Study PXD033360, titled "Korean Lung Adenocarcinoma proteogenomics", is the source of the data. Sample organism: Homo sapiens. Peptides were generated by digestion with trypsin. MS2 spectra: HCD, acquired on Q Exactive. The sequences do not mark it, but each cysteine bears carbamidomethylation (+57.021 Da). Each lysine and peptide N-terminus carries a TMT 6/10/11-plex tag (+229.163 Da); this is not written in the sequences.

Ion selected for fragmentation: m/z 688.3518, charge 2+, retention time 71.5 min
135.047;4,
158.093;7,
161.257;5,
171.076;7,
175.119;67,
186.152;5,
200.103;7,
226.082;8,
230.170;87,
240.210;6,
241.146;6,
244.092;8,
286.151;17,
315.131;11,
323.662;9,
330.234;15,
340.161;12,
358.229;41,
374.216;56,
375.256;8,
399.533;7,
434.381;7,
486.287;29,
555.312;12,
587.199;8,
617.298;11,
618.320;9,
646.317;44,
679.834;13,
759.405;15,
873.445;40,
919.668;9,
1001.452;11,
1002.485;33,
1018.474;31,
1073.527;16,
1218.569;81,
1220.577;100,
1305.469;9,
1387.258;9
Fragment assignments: 175.119 is y1 | 374.216 is y3 | 617.298 is y5 | 1018.474 is y8 | 358.229 is b1 | 486.287 is b2 | 646.317 is b3 | 759.405 is b4 | 873.445 is b5 | 1002.485 is b6 | 1073.527 is b7 | 158.093 is y1-NH3 | 286.151 is y2-NH3 | 1001.452 is y8-NH3 | 330.234 is a1 | 618.320 is a3 | 679.834 is precursor-NH3++ | 200.103 is internal-AQ | 226.082 is internal-NE-H2O | 244.092 is internal-NE | 315.131 is internal-NEA | 230.170 is tag ion
Best candidate: QQCINEAQR, 0.99
Modified residues: only the fixed ones
Molecular formula: C52[13C]4H95N18[15N]O19S
Bond coverage: 8 of 8
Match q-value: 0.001
Precursor neutral mass: 1374.689 Da
Cleavage: one end was not made by the enzyme